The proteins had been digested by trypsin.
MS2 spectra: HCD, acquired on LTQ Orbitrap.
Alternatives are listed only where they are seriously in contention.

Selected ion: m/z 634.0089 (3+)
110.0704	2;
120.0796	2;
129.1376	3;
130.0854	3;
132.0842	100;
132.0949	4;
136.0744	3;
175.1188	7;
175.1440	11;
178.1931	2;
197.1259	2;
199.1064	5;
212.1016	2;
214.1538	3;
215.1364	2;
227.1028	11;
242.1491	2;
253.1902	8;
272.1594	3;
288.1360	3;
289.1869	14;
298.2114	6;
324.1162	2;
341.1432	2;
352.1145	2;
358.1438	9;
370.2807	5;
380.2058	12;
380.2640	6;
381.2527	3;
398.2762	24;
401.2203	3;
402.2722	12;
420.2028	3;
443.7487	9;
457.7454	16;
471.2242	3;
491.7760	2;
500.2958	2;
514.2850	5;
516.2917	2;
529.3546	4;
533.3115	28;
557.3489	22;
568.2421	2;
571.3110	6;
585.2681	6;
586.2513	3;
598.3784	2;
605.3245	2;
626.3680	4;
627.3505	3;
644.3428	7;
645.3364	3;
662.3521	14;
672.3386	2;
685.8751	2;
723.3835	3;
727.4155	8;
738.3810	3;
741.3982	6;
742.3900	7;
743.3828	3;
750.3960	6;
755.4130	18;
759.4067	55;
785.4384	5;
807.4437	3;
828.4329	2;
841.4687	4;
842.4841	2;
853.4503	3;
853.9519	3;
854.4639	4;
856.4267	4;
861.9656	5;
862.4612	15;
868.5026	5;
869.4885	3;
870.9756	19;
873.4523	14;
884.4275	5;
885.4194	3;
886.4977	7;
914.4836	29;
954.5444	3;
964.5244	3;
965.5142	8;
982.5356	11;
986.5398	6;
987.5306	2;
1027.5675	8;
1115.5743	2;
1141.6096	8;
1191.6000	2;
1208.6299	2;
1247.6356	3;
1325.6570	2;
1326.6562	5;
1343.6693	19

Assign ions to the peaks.
- 132.0842: a1
- 759.4067: y6
- 914.4836: b7
- 533.3115: y4
- 398.2762: int QLK[Dimethyl]
- 557.3489: b4
- 1343.6693: y11
- 870.9756: y14++
- 457.7454: b7++
- 862.4612: y14-NH3++
- 289.1869: y2
- 662.3521: y5
- 873.4523: y7
- 402.2722: y3
- 380.2058: y6++
- 175.1440: y1
- 227.1028: int PE
- 358.1438: int PME
- 1141.6096: b9
- 1027.5675: b8
- 742.3900: y6-NH3
- 644.3428: y5-H2O
- 750.3960: y12++
- 571.3110: b9++
- 741.3982: y6-H2O
- 986.5398: y8
- 585.2681: int PMEIN
- 514.2850: b8++
- 1326.6562: y11-NH3
- 785.4384: b6
- 861.9656: y14-H2O++
- 199.1064: int PE-CO
- 856.4267: y7-NH3
- 529.3546: a4
- 272.1594: y2-NH3
- 401.2203: b3
- 645.3364: y5-NH3
- 471.2242: int PMEI
- 214.1538: int QL-CO
- 288.1360: b2
- 672.3386: y11++
- 212.1016: int NP
- 1325.6570: y11-H2O
- 516.2917: y4-NH3
- 1115.5743: y9
- 242.1491: int QL
- 341.1432: int NPE

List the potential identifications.
[Dimethyl]-MQLK[Dimethyl]PMEINPEMLNK[Dimethyl]
Conf.: 0.90

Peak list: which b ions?
b2, b3, b4, b6, b7, b8 and b9.

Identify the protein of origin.
Ubiquitin carboxyl-terminal hydrolase isozyme L1 (Uchl1, Q9R0P9), residues 1 to 15.